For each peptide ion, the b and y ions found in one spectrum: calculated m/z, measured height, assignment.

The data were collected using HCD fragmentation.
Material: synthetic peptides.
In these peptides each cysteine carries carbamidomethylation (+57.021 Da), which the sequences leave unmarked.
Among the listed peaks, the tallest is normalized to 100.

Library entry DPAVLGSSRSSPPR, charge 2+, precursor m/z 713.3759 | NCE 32
1) 175.119 = 1 "y1"
2) 284.124 = 4 "b3"
3) 369.224 = 2 "y3"
4) 383.193 = 2 "b4"
5) 655.862 = 100 "y13^2+"

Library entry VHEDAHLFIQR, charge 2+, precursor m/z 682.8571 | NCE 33
1) 175.119 = 46 "y1"
2) 237.135 = 93 "b2"
3) 303.178 = 3 "y2"
4) 366.177 = 25 "b3"
5) 416.262 = 13 "y3"
6) 481.204 = 5 "b4"
7) 552.241 = 16 "b5"
8) 563.330 = 33 "y4"
9) 564.793 = 15 "y9^2+"
10) 633.323 = 96 "y10^2+"
11) 676.414 = 30 "y5"
12) 689.300 = 5 "b6"
13) 802.384 = 9 "b7"
14) 813.473 = 37 "y6"
15) 884.510 = 49 "y7"
16) 949.453 = 4 "b8"
17) 999.537 = 58 "y8"
18) 1128.580 = 100 "y9"

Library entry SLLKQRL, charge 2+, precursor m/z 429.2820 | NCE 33
1) 201.123 = 37 "b2"
2) 272.682 = 14 "y4^2+"
3) 288.203 = 6 "y2"
4) 314.207 = 2 "b3"
5) 329.224 = 24 "y5^2+"
6) 363.735 = 3 "b6^2+"
7) 385.766 = 8 "y6^2+"
8) 416.262 = 39 "y3"
9) 544.357 = 100 "y4"
10) 657.441 = 91 "y5"
11) 770.525 = 2 "y6"

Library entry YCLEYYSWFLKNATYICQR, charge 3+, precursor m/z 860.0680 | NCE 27
1) 175.119 = 3 "y1"
2) 303.178 = 2 "y2"
3) 324.101 = 64 "b2"
4) 437.185 = 13 "b3"
5) 463.208 = 12 "y3"
6) 566.228 = 13 "b4"
7) 576.292 = 10 "y4"
8) 577.293 = 9 "y9^2+"
9) 633.835 = 4 "y10^2+"
10) 707.369 = 6 "y11^2+"
11) 729.291 = 5 "b5"
12) 739.356 = 15 "y5"
13) 800.409 = 9 "y12^2+"
14) 840.403 = 19 "y6"
15) 843.925 = 19 "y13^2+"
16) 892.355 = 2 "b6"
17) 911.440 = 15 "y7"
18) 925.456 = 31 "y14^2+"
19) 1006.988 = 50 "y15^2+"
20) 1025.483 = 34 "y8"
21) 1071.509 = 64 "y16^2+"
22) 1128.051 = 100 "y17^2+"
23) 1153.578 = 21 "y9"
24) 1208.067 = 15 "y18^2+"
25) 1266.662 = 14 "y10"
26) 1413.731 = 10 "y11"
27) 1599.810 = 3 "y12"
28) 1686.842 = 2 "y13"

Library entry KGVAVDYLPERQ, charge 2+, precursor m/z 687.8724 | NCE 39
1) 147.076 = 43 "y1"
2) 186.124 = 17 "b2"
3) 285.192 = 24 "b3"
4) 303.178 = 29 "y2"
5) 356.229 = 26 "b4"
6) 432.220 = 4 "y3"
7) 455.298 = 10 "b5"
8) 529.273 = 62 "y4"
9) 570.325 = 7 "b6"
10) 614.838 = 2 "b11^2+"
11) 642.357 = 22 "y5"
12) 733.388 = 2 "b7"
13) 805.420 = 100 "y6"
14) 846.472 = 3 "b8"
15) 920.447 = 48 "y7"
16) 1019.516 = 32 "y8"
17) 1090.553 = 41 "y9"
18) 1189.621 = 9 "y10"
19) 1246.643 = 30 "y11"

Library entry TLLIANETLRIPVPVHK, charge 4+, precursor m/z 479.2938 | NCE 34
1) 147.113 = 17 "y1"
2) 215.139 = 92 "b2"
3) 240.650 = 15 "y4^2+"
4) 284.172 = 66 "y2"
5) 328.223 = 39 "b3"
6) 383.240 = 8 "y3"
7) 441.307 = 11 "b4"
8) 473.303 = 2 "y8^2+"
9) 480.293 = 100 "y4"
10) 512.344 = 4 "b5"
11) 529.845 = 8 "y9^2+"
12) 563.335 = 17 "b10^2+"
13) 580.369 = 21 "y10^2+"
14) 626.387 = 1 "b6"
15) 644.890 = 11 "y11^2+"
16) 676.414 = 11 "y6"
17) 701.912 = 25 "y12^2+"
18) 737.430 = 72 "y13^2+"
19) 755.430 = 1 "b7"
20) 789.498 = 2 "y7"
21) 793.972 = 12 "y14^2+"
22) 1058.683 = 1 "y9"
23) 1125.663 = 5 "b10"
24) 1238.747 = 1 "b11"

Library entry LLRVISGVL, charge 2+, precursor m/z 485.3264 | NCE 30
1) 132.102 = 62 "y1"
2) 227.175 = 1 "b2"
3) 231.170 = 7 "y2"
4) 370.245 = 7 "b7^2+"
5) 375.224 = 1 "y4"
6) 383.277 = 3 "b3"
7) 419.779 = 1 "b8^2+"
8) 482.345 = 3 "b4"
9) 595.429 = 12 "b5"
10) 682.461 = 8 "b6"
11) 739.482 = 95 "b7"
12) 743.477 = 5 "y7"
13) 838.551 = 100 "b8"
14) 856.561 = 2 "y8"

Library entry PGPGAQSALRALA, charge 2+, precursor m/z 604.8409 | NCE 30
1) 155.081 = 16 "b2"
2) 309.156 = 8 "b4"
3) 380.193 = 15 "b5"
4) 430.277 = 7 "y4"
5) 468.257 = 8 "b10^2+"
6) 503.775 = 15 "b11^2+"
7) 508.251 = 6 "b6"
8) 527.804 = 100 "y11^2+"
9) 543.361 = 6 "y5"
10) 556.315 = 28 "y12^2+"
11) 560.317 = 23 "b12^2+"
12) 614.398 = 6 "y6"
13) 701.430 = 27 "y7"
14) 829.489 = 26 "y8"
15) 900.526 = 13 "y9"
16) 957.548 = 16 "y10"
17) 1054.600 = 10 "y11"
18) 1111.622 = 12 "y12"

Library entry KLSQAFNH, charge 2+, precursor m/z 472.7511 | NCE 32
1) 156.077 = 100 "y1"
2) 242.186 = 20 "b2"
3) 270.120 = 44 "y2"
4) 417.188 = 29 "y3"
5) 488.225 = 27 "y4"
6) 703.316 = 78 "y6"
7) 789.425 = 16 "b7"
8) 816.400 = 36 "y7"